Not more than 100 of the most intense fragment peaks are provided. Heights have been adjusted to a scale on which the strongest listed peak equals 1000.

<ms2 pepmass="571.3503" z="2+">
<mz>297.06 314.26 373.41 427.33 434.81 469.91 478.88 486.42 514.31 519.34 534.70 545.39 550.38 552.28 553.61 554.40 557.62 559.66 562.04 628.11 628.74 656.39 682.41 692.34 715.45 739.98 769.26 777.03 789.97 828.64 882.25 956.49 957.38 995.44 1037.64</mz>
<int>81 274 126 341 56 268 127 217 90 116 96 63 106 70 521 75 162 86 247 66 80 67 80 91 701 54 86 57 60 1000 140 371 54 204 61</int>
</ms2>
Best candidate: NAQLSAAILIK
Probability correct: 99%
Modified residues: none; Monoisotopic mass: 1140.6867 Da; Precursor error: -0.5 ppm; Matched intensity: 67%; Cleavages seen: 8 of 10; Measured neutral mass: 1140.686 Da
Interpreted peaks:
828.64  y(8)
715.45  y(7)
956.49  y(9)
427.33  b(4)
314.26  b(3)
469.91  y(9)-H2O^2+
486.42  y(4)
995.44  b(10)
557.62  y(5)
478.88  y(9)^2+
373.41  y(3)
514.31  b(5)
769.26  b(8)
297.06  b(3)-NH3
628.74  y(6)
656.39  b(7)
957.38  y(9) iso1

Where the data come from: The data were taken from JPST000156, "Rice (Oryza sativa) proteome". Derived from Oryza sativa. The sample: material: undifferentiated cultured cells; extract: tryptic digest. Protease for the digest: trypsin. Instrument | LTQ Orbitrap. Fragment m/z values are accurate only to about 0.5.